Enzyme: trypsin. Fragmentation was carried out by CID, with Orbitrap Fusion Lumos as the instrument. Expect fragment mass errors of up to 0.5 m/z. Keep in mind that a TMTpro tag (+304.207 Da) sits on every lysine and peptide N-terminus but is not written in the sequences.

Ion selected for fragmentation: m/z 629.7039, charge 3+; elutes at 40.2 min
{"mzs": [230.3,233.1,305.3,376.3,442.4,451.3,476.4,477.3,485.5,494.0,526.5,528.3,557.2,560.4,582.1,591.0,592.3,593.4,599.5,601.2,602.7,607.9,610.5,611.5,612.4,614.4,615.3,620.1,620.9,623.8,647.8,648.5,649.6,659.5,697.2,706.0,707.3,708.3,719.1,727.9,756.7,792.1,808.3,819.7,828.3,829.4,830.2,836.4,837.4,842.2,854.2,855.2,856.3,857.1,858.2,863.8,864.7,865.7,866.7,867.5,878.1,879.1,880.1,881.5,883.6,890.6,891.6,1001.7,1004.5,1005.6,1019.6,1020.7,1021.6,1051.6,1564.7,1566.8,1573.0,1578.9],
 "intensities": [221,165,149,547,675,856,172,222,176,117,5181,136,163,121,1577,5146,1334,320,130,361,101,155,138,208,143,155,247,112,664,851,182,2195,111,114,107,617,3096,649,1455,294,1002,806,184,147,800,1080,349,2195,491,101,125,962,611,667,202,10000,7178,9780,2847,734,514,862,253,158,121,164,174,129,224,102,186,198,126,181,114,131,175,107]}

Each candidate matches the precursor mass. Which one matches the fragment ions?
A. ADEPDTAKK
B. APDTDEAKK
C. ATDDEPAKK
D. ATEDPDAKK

Answer: C, ATDDEPAKK. Number of matched b and y ions: 10 for A, 10 for B, 16 for C and 9 for D.

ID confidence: 0.99
Matched peaks: b1 at 376.3; y2++ at 442.4; y1 at 451.3; b2 at 477.3; y4++ at 526.5; y5-H2O++ at 582.1; y5++ at 591.0; b3 at 592.3; b3 iso1 at 593.4; parent-H2O+++ at 623.8; y6++ at 648.5; y7++ at 706.0; b4 at 707.3; b4 iso1 at 708.3; b8++ at 719.1; y8++ at 756.7; b5 at 836.4; b5 iso1 at 837.4; y2-H2O at 865.7; y2-H2O iso1 at 866.7; b7 at 1004.5; b7 iso1 at 1005.6